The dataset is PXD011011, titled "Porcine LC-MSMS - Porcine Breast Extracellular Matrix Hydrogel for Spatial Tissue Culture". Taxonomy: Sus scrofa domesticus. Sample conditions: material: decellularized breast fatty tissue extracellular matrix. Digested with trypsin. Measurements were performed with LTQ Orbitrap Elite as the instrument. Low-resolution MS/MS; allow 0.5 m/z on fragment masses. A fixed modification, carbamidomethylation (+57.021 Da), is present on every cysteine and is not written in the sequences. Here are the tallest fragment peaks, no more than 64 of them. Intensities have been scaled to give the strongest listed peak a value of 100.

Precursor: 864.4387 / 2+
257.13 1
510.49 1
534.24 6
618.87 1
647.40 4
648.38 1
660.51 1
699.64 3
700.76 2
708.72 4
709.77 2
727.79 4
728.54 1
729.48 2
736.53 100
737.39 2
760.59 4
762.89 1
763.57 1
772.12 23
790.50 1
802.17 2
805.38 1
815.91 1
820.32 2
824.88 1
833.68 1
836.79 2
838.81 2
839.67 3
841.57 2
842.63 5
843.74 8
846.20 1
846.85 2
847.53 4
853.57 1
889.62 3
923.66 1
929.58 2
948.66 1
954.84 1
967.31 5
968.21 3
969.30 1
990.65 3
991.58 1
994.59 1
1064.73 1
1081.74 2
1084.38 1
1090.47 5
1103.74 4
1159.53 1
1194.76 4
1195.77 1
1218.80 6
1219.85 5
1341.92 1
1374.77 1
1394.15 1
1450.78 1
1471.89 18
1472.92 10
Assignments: 736.53 y_13^2+, 772.12 y_14^2+, 1471.89 y_13, 1472.92 y_13 isotope, 534.24 y_4, 1218.80 y_10, 1219.85 y_10 isotope, 647.40 y_5, 1103.74 y_9, 1194.76 b_12, 760.59 y_6, 990.65 y_8, 889.62 y_7, 839.67 b_9, 1081.74 b_11, 991.58 y_8 isotope, 648.38 y_5 isotope, 1195.77 b_12 isotope
Peptide matches:
- NAAPGVDLTELLNNMR (0.99)
Monoisotopic mass: 1726.8672 Da
Matched intensity: 68%
Cleavages seen: 9 of 15
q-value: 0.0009
Peptide ends: one end was not made by the enzyme